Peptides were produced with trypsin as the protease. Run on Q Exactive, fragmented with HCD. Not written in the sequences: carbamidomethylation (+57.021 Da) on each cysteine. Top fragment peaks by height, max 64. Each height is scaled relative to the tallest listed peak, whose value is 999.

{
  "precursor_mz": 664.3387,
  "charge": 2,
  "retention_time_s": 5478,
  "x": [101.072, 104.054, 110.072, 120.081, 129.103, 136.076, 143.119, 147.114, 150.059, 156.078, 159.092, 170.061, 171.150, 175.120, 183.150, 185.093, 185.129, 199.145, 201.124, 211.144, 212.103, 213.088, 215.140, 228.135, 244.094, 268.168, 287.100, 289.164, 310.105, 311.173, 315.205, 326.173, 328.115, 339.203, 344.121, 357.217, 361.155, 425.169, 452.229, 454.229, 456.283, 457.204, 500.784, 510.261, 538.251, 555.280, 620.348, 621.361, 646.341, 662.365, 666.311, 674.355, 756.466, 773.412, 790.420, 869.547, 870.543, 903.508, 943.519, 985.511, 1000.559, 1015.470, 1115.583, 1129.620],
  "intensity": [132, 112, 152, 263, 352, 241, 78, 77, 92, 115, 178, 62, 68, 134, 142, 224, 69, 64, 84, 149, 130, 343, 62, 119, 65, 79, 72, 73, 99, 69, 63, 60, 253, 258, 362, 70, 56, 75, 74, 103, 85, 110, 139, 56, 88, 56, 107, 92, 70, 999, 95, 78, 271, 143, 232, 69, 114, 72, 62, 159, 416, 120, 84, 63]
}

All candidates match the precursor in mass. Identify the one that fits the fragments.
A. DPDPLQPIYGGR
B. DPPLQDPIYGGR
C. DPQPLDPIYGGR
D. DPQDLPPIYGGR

Answer: A

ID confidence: almost certain
Labelled peaks: 175.12 = y(1); 289.16 = y(3); 452.23 = y(4); 662.37 = y(6); 790.42 = y(7); 903.51 = y(8); 1000.56 = y(9); 500.78 = y(9)^2+; 1115.58 = y(10); 213.09 = b(2); 328.12 = b(3); 425.17 = b(4); 538.25 = b(5); 666.31 = b(6); 310.11 = b(3)-H2O; 185.09 = a(2); 510.26 = a(5); 183.15 = int. PL-CO; 211.14 = int. PL; 326.17 = int. DPL; 339.20 = int. PLQ; 454.23 = int. DPLQ; 101.07 = imm(Q); 136.08 = imm(Y)